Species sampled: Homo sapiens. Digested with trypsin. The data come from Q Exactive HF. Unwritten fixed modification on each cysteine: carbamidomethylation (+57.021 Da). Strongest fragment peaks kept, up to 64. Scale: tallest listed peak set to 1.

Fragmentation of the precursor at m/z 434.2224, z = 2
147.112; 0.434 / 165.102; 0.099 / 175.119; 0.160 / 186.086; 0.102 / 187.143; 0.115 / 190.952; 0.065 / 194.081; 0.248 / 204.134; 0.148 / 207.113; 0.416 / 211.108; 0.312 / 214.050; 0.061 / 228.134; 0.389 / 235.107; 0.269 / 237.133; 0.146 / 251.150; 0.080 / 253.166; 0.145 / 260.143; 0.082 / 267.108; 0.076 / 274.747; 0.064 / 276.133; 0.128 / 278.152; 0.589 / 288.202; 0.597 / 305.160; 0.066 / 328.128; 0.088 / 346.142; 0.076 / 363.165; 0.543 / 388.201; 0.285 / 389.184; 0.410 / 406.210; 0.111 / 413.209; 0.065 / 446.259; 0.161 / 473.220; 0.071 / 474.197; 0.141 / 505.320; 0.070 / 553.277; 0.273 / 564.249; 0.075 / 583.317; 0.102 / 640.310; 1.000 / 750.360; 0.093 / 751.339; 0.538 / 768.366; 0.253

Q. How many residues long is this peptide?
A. It contains 7 residues.

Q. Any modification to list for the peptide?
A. Nope.

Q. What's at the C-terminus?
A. It is lysine (K).

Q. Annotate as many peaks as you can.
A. 147.112 is y1 | 278.152 is y2 | 406.210 is y3 | 553.277 is y4 | 640.310 is y5 | 768.366 is y6 | 228.134 is b2 | 260.143 is y2-18 | 388.201 is y3-18 | 389.184 is y3-17 | 750.360 is y6-18 | 751.339 is y6-17 | 211.108 is b2-17 | 207.113 is int(SF-28) | 235.107 is int(SF) | 276.133 is int(FQ) | 363.165 is int(QSF)

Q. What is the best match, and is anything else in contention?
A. VQSFQMK - near certain, 99%

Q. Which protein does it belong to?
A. Vacuolar protein sorting-associated protein 35 (VPS35, Q96QK1), residues 25 to 31.

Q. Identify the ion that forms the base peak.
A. The ion observed at m/z 640.310 is y5. It represents the last 5 residues (SFQMK), charge 1+.

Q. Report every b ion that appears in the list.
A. b2.